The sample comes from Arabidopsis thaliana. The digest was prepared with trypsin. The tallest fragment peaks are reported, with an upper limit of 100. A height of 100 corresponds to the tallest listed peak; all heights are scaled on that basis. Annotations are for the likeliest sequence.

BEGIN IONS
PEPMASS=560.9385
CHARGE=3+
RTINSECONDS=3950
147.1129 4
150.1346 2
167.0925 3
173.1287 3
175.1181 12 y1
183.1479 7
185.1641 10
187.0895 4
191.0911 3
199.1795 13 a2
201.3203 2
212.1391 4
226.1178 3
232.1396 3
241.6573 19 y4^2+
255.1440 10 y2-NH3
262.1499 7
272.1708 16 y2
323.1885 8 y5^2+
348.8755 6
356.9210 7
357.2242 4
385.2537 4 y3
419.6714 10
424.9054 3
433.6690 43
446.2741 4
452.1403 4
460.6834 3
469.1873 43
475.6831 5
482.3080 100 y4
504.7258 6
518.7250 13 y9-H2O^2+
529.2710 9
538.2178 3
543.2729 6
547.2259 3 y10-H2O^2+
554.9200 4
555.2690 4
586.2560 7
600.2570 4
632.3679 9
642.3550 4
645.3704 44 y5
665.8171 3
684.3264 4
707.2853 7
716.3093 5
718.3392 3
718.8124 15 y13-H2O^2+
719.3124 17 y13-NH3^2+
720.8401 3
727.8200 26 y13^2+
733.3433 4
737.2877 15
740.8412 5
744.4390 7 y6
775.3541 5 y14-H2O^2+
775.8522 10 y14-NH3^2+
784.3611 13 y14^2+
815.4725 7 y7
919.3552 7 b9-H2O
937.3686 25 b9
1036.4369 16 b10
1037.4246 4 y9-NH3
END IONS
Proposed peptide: ILSQQGGEAVYPLPR, carrying an iron(III) ion in place of three protons (+52.911 Da) at an undetermined site (90%)